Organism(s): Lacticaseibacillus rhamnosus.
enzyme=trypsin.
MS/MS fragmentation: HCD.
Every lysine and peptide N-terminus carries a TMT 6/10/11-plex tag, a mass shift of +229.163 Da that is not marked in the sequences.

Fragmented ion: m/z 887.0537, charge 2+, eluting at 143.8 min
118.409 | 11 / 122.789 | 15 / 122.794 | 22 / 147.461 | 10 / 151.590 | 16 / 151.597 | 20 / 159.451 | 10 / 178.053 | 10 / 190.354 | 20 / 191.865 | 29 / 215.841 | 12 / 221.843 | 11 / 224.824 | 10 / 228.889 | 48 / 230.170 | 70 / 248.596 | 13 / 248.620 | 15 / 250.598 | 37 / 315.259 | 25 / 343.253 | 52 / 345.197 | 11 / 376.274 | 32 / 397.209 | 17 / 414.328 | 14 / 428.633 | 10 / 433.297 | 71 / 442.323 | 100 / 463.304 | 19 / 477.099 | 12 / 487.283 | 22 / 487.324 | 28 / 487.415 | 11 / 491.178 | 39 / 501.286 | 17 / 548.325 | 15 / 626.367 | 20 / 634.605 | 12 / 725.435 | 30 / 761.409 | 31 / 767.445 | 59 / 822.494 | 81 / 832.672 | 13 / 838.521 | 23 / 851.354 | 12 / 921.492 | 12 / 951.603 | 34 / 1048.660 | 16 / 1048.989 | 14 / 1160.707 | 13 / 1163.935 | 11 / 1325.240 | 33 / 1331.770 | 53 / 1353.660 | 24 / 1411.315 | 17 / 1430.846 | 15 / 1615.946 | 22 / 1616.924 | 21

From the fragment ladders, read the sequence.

The 2+ precursor at m/z 887.0537 corresponds to a neutral mass of 1772.093 Da.

y series from the C-terminal end, starting value H2O + H+ (19.018):
y1 376.274: +357.256 = K(+229.16)
y2 463.304: +87.030 = S
y3 626.367: +163.063 = Y
y5 822.494: +196.127 = a gap that may be P + V (this step gives no order)
y(n) 1331.770: +509.276 = an unresolved gap
y(n) 1430.846: +99.076 = V
Going from the last y ion to the whole peptide (MH+): 342.25 = L/I with the terminal +229.16

Series: b; read from: N-terminus; start: a proton (1.007):
b1 343.253: +342.246 = L/I with the terminal +229.16
b2 442.323: +99.070 = V
b(n) 725.435: +283.112 = an unresolved gap
b(n) 838.521: +113.086 = L/I
b(n) 951.603: +113.082 = L/I
b(n) 1048.660: +97.057 = P

Between the cleavages of b 1048.660 and y 626.367, by the precursor mass: 99.08 = V

The steps fix LV<gap 283.112>LLPVYSK, where a mass stands for residues that they leave open. L = Leu or Ile.

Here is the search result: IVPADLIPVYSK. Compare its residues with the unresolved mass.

283.112 Da is PAD, whose residues add up to 283.117.
Whole peptide: calculated 1772.085 Da, measured 1772.093.

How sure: high, 99%
What each peak is: 376.274 y1, 463.304 y2, 626.367 y3, 822.494 y5, 1331.770 y10, 1430.846 y11, 343.253 b1, 442.323 b2, 725.435 b5, 838.521 b6, 951.603 b7, 1048.660 b8, 315.259 a1, 414.328 a2, 397.209 int(PADL), 230.170 whole tag